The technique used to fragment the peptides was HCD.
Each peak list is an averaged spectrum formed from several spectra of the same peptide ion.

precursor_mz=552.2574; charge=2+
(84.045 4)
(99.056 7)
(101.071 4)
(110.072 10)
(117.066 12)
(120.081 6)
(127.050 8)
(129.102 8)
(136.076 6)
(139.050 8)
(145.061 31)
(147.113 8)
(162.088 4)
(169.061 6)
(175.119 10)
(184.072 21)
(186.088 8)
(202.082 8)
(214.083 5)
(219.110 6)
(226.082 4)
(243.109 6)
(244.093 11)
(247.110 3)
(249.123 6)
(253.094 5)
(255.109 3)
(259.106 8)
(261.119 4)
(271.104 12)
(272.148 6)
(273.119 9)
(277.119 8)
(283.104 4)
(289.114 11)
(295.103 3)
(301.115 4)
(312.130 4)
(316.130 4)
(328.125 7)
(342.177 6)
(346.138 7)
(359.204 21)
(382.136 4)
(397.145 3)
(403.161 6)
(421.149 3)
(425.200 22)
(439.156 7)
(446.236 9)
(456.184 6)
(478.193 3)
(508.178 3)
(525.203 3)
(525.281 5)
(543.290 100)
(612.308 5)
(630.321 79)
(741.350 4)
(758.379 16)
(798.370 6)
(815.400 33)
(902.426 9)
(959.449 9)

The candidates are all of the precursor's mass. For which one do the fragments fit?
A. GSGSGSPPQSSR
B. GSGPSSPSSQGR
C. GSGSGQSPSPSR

The answer is C. Counting the matched b and y ions gives 9 for A, 5 for B and 13 for C.

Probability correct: 0.99
Fragment annotation:
- 175.119: y(1) +R
- 359.204: y(3) +PS
- 446.236: y(4) +S
- 543.290: y(5) +P
- 630.321: y(6) +S
- 758.379: y(7) +Q
- 815.400: y(8) +G
- 902.426: y(9) +S
- 959.449: y(10) +G
- 145.061: b(2) +GS
- 202.082: b(3) +G
- 289.114: b(4) +S
- 346.138: b(5) +G
- 342.177: y(3)-NH3
- 525.281: y(5)-H2O
- 612.308: y(6)-H2O
- 741.350: y(7)-NH3
- 798.370: y(8)-NH3
- 127.050: b(2)-H2O
- 184.072: b(3)-H2O
- 271.104: b(4)-H2O
- 328.125: b(5)-H2O
- 456.184: b(6)-H2O
- 117.066: a(2)
- 261.119: a(4)
- 186.088: int(GQ)
- 255.109: int(SGQ-H2O)
- 273.119: int(SGQ)
- 84.045: imm Q-NH3
- 101.071: imm Q